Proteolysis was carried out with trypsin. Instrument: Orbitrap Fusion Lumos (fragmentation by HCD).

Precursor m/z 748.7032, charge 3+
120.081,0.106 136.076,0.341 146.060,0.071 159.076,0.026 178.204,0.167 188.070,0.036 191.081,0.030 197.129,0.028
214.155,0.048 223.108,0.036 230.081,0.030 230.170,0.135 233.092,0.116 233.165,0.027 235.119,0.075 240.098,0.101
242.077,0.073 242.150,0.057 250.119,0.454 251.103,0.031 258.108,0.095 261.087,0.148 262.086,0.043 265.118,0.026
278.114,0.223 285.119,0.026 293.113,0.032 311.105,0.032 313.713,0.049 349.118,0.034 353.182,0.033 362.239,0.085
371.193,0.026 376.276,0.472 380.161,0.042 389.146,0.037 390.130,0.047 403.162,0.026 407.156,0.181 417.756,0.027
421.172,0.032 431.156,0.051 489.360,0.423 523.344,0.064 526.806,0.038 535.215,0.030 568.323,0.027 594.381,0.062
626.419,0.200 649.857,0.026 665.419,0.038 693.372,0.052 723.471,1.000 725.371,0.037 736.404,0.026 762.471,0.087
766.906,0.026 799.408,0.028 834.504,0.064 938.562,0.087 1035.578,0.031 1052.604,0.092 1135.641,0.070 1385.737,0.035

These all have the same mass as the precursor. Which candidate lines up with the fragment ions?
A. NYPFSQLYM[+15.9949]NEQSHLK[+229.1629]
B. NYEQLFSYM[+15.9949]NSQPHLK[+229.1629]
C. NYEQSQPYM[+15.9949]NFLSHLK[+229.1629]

Candidate B: NYEQLFSYM[+15.9949]NSQPHLK[+229.1629].

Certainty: secure
Annotated peaks:
120.081  immonium F
136.076  immonium Y
214.155  QL-28 internal
223.108  SY-28 internal
230.170  cleaved tag
233.092  SY-18 internal
235.119  PH internal
240.098  EQ-18 internal
242.150  QL internal
250.119  a2
251.103  SY internal
258.108  EQ internal
261.087  b2-17
262.086  M[+15.9949]N internal
265.118  YE-28 internal
278.114  b2
293.113  YE internal
311.105  YM[+15.9949] internal
313.713  y3^2
349.118  M[+15.9949]NS internal
353.182  EQL-18 internal
362.239  y4^2
371.193  EQL internal
376.276  y1
389.146  b3-18
390.130  b3-17
403.162  YEQ-18 internal
407.156  b3
417.756  y5-17^2
421.172  YEQ internal
489.360  y2
526.806  y7^2
535.215  b4
626.419  y3
693.372  y10-64^2
723.471  y4
725.371  y10^2
834.504  y5-17
938.562  y6
1035.578  y7-17
1052.604  y7
1135.641  y8-64
1385.737  y10-64